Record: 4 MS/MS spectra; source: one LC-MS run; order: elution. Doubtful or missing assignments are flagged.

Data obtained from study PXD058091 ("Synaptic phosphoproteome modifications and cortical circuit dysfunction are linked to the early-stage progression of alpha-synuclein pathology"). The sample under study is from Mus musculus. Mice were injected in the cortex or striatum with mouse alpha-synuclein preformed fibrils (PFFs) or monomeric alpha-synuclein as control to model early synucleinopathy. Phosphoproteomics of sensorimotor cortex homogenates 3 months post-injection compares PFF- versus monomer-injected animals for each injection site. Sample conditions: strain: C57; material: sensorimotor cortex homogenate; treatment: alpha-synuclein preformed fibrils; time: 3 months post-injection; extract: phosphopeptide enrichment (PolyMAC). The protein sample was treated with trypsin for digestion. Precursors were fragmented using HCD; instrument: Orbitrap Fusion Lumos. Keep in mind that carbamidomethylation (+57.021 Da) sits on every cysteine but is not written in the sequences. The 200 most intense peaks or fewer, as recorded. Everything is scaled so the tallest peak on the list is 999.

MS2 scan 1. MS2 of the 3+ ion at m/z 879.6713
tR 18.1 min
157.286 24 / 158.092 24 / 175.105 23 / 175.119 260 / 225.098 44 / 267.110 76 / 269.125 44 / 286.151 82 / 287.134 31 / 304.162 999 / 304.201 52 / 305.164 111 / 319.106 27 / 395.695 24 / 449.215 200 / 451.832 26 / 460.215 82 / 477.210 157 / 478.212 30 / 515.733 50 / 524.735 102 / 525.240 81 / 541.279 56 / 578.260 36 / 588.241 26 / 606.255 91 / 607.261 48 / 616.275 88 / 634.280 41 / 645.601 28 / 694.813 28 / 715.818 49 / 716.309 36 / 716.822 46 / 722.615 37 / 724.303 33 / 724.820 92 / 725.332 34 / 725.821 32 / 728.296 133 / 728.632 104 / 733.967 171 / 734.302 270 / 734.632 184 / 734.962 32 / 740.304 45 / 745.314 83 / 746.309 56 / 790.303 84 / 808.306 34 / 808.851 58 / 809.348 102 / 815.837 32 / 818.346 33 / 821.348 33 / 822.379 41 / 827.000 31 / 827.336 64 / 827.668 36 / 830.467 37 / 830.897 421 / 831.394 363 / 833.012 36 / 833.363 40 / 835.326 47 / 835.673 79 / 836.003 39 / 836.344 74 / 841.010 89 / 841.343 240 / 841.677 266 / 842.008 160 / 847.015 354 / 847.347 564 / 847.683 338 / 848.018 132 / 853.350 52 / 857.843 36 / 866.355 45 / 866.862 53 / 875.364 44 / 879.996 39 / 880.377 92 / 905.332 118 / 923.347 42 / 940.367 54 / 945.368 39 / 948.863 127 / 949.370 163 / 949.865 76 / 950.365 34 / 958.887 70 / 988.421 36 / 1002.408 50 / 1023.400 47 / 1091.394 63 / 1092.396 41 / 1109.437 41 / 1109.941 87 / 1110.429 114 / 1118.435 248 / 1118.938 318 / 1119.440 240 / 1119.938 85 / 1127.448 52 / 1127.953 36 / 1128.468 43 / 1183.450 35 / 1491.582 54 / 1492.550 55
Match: [Gln->pyro-Glu]-QLDHESDDADREDEERS[Phospho]QDER
Confidence: uncertain, 60%
Runners-up: [Gln->pyro-Glu]-QLDHES[Phospho]DDADREDEERSQDER (outside chance, 30%)
Assignments, taking the likeliest candidate: y1-NH3 (158.092) | y1 (175.119) | int(HE) (267.110) | y2-H2O (286.151) | y2-NH3 (287.134) | y2 (304.162) | y2 13C (305.164) | a4 (449.215) | b4 (477.210) | b4 13C (478.212) | y8-H3PO4²⁺ (515.733) | a5 (578.260) | b5-H2O (588.241) | b5 (606.255) | b5 13C (607.261) | y5-H3PO4 (616.275) | y11-H3PO4²⁺ (715.818) | b7-H2O (790.303) | b7 (808.306) | y13-H3PO4²⁺ (808.851) | y13-H3PO4²⁺ 13C (809.348) | precursor-H3PO4³⁺ (847.015) | precursor-H3PO4³⁺ 13C (847.347) | precursor-H3PO4³⁺ 13C2 (847.683) | precursor-H3PO4³⁺ 13C3 (848.018) | y13²⁺ (857.843) | y14-H3PO4²⁺ (866.355) | y14-H3PO4²⁺ 13C (866.862) | b8-H2O (905.332) | b8 (923.347) | b10-H2O (1091.394) | b10-H2O 13C (1092.396) | b19-H3PO4²⁺ (1118.435) | b19-H3PO4²⁺ 13C (1118.938) | b19-H3PO4²⁺ 13C2 (1119.440) | b19-H3PO4²⁺ 13C3 (1119.938) | b13-H2O (1491.582) | b13-NH3 (1492.550)

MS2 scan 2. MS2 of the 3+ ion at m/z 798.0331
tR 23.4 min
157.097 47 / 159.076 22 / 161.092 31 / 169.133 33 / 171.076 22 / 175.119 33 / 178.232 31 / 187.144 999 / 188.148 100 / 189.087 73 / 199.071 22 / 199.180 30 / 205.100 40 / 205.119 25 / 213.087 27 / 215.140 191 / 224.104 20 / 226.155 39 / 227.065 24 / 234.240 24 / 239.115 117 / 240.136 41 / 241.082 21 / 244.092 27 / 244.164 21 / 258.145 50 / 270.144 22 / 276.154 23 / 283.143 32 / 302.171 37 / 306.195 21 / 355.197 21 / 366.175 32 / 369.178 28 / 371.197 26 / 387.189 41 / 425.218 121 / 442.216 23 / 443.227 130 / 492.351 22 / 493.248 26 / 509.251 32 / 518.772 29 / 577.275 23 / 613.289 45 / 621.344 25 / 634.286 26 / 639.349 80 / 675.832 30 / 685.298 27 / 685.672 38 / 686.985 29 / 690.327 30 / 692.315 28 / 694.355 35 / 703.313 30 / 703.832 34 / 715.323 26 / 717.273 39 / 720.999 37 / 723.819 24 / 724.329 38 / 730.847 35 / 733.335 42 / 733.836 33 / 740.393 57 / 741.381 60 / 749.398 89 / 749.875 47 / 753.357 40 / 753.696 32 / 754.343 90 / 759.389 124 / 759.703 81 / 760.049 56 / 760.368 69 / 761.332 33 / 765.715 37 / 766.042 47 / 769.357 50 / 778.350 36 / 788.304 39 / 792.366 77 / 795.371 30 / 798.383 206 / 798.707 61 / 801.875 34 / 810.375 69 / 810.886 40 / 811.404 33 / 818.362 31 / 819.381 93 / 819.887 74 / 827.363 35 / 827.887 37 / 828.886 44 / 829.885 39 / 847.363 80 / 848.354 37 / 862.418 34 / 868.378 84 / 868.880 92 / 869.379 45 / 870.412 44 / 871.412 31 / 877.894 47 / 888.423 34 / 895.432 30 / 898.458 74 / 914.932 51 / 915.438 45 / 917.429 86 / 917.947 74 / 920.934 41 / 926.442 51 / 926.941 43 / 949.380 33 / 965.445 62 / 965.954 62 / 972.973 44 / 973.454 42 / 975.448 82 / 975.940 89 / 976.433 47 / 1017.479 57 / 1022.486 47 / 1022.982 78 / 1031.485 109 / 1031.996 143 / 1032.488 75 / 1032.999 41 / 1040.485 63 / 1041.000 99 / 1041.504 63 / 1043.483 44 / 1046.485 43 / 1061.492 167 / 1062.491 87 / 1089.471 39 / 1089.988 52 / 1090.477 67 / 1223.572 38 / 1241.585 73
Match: TISSSSERGSS[Phospho]PTHSATPVHTSV
Confidence: uncertain, 55%
Runners-up: TISSSSERGS[Phospho]SPTHSATPVHTSV (outside chance, 15%); TISS[Phospho]SSERGSSPTHSATPVHTSV (outside chance, 5%); TISSSSERGSSPT[Phospho]HSATPVHTSV (outside chance, 5%); none of these (outside chance, 20%)
Assignments, taking the likeliest candidate: a2 (187.144) | a2 13C (188.148) | y2 (205.119) | b2 (215.140) | int(ATP) (270.144) | b3 (302.171) | b4-H2O (371.197) | y4-H2O (425.218) | y4 (443.227) | y10-H2O²⁺ (509.251) | y6-H2O (621.344) | y6 (639.349) | b7 (692.315) | y7 (740.393) | precursor-NH3³⁺ (792.366) | b17-H2O²⁺ (868.378) | b17-H2O²⁺ 13C (868.880) | b17-H2O²⁺ 13C2 (869.379) | b9-NH3 (888.423) | y9 (898.458) | b19-H3PO4²⁺ (926.442) | b19-H3PO4²⁺ 13C (926.941) | b19²⁺ (975.448) | y21-H3PO4²⁺ (1040.485) | b11-H3PO4 (1061.492) | b11-H3PO4 13C (1062.491) | y21²⁺ (1089.471)

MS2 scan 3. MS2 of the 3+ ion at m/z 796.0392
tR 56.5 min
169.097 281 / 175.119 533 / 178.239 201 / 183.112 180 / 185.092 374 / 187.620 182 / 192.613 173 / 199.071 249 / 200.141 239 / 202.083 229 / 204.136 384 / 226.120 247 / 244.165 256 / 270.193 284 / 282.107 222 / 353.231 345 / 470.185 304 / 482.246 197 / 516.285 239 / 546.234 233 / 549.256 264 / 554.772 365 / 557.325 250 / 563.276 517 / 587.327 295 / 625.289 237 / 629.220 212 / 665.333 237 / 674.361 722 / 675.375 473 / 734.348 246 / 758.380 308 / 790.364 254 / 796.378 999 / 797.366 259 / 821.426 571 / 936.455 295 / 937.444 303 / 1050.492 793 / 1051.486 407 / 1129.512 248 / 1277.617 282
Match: RLT[Phospho]GFHETSNINDFSAGVANR
Confidence: probable, 90%
Runners-up: n/a
Mods: phosphorylation on T3
Molecular formula: C98H153N32O36P
Matched intensity: 44%
Assignments: y1 (175.119) | int(SN) (202.083) | b2 (270.193) | b3-H3PO4 (353.231) | y5 (516.285) | b9-H2O²⁺ (546.234) | b5-H3PO4 (557.325) | b10-H3PO4²⁺ (563.276) | y6 (587.327) | y7 (674.361) | b13-H3PO4²⁺ (734.348) | precursor-NH3³⁺ (790.364) | y8 (821.426) | y9 (936.455) | y10 (1050.492) | y12 (1277.617)

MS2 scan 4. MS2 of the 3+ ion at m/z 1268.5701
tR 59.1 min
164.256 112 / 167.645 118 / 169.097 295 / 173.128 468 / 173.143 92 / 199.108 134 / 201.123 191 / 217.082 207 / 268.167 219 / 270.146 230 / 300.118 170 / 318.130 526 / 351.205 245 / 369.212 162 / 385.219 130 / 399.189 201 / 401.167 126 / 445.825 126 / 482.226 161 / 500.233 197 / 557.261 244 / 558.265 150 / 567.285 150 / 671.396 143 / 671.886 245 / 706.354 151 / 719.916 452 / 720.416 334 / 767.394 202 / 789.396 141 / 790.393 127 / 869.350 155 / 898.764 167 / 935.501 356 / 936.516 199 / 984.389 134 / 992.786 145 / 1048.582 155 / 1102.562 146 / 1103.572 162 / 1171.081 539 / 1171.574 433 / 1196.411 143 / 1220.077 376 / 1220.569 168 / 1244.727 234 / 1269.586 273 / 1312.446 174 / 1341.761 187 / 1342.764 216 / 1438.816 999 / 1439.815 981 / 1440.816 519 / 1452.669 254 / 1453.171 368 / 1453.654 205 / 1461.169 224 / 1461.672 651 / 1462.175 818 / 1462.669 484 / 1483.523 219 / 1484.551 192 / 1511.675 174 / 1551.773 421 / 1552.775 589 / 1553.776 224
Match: TVSETPAVPPVS[Phospho]EDEDDDDDATPPPVIAPRPEHTK
Confidence: outside chance, 25%
Runners-up: TVSETPAVPPVSEDEDDDDDAT[Phospho]PPPVIAPRPEHTK (outside chance, 15%); TVS[Phospho]ETPAVPPVSEDEDDDDDATPPPVIAPRPEHTK (outside chance, 10%); TVSET[Phospho]PAVPPVSEDEDDDDDATPPPVIAPRPEHTK (outside chance, 5%); none of these (uncertain, 45%)
Assignments, taking the likeliest candidate: a2 (173.128) | b2 (201.123) | int(PAV) (268.167) | b3-H2O (270.146) | int(SET-H2O) (300.118) | int(SET) (318.130) | int(TPAV) (369.212) | y3 (385.219) | b4-H2O (399.189) | b5-H2O (500.233) | y12²⁺ (671.396) | y13²⁺ (719.916) | y13²⁺ 13C (720.416) | b8-H2O (767.394) | y8 (935.501) | y9 (1048.582) | y11 (1244.727) | y12 (1341.761) | y12 13C (1342.764) | y13 (1438.816) | y13 13C (1439.815) | y13 13C2 (1440.816) | y27-H3PO4²⁺ (1461.169) | y27-H3PO4²⁺ 13C (1461.672) | y27-H3PO4²⁺ 13C2 (1462.175) | y27-H3PO4²⁺ 13C3 (1462.669)